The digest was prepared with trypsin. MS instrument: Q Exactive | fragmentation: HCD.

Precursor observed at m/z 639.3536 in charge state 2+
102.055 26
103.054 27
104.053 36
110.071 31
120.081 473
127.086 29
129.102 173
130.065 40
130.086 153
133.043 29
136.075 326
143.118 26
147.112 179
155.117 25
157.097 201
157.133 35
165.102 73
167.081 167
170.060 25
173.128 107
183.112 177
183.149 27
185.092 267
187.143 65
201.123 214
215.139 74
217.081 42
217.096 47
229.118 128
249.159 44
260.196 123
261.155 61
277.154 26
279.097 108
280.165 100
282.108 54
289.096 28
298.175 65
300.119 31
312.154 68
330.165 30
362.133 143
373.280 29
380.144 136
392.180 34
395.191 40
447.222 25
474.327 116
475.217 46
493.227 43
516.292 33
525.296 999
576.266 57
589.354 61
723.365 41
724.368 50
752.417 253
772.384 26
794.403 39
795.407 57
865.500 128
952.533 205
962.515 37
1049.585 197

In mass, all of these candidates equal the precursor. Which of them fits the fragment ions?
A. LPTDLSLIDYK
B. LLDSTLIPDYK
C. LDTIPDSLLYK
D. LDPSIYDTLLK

Answer: D
Matched b and y fragment ions: 1 for A, 1 for B, 5 for C and 11 for D.

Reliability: 0.99
Identified fragments:
129.102  y1-H2O
130.086  y1-NH3
136.075  imm Y
147.112  y1
157.097  PS-CO internal
167.081  PS-H2O internal
185.092  PS internal
187.143  TL-CO internal
201.123  a2
215.139  TL internal
217.081  DT internal
229.118  b2
249.159  IY-CO internal
260.196  y2
277.154  IY internal
279.097  YD internal
282.108  DPS-H2O internal
298.175  a3
300.119  DPS internal
312.154  DTL-H2O internal
330.165  DTL internal
362.133  YDT-H2O internal
373.280  y3
380.144  YDT internal
392.180  IYD internal
395.191  b4-H2O
474.327  y4
493.227  IYDT internal
516.292  y9-H2O²⁺
525.296  y9²⁺
576.266  PSIYD internal
589.354  y5
752.417  y6
865.500  y7
952.533  y8
1049.585  y9